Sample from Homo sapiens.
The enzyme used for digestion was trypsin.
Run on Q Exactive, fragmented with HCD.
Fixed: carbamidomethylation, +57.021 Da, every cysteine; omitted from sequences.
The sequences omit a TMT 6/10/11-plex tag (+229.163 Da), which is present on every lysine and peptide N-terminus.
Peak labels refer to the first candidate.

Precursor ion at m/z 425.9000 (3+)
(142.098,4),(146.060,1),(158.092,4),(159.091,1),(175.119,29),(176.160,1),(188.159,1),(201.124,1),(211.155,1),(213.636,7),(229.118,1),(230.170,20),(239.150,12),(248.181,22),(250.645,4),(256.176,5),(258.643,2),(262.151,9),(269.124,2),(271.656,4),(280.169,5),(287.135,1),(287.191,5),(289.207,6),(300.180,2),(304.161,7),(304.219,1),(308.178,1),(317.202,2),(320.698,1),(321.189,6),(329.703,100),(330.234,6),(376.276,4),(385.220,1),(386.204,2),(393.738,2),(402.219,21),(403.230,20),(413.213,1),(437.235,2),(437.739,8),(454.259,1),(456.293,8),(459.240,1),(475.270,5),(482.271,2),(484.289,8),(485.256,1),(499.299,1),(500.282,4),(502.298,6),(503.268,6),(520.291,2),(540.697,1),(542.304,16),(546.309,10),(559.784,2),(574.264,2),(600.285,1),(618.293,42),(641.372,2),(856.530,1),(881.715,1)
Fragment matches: y1 +R (175.119) | y2 +E (304.161) | y3 +V (403.230) | y4^2 +R (280.169) | y5^2 +V (329.703) | y7^2 +TD (437.739) | b1 +G (287.191) | b2 +D (402.219) | b3 +T (503.268) | b4 +D (618.293) | b6^2 +VR (437.235) | y1-NH3 (158.092) | y2-NH3 (287.135) | y3-H2O (385.220) | y3-NH3 (386.204) | y4-NH3 (542.304) | y4-NH3^2 (271.656) | y5-NH3 (641.372) | y5-H2O^2 (320.698) | y5-NH3^2 (321.189) | b3-H2O (485.256) | b4-H2O (600.285) | a3 (475.270) | int. VE-CO (201.124) | int. VE (229.118) | int. VR (256.176) | int. VRVE (484.289) | intact tag (230.170)
Shortlist:
- GDTDVRVER (confidence 0.99)
Mass error: +0.0 ppm; Matched intensity: 71%; Cleavages seen: 8 of 8; Protein match: Kunitz-type protease inhibitor 1 (SPINT1, O43278); Residues: 194-202; Residues the ladder does not order: none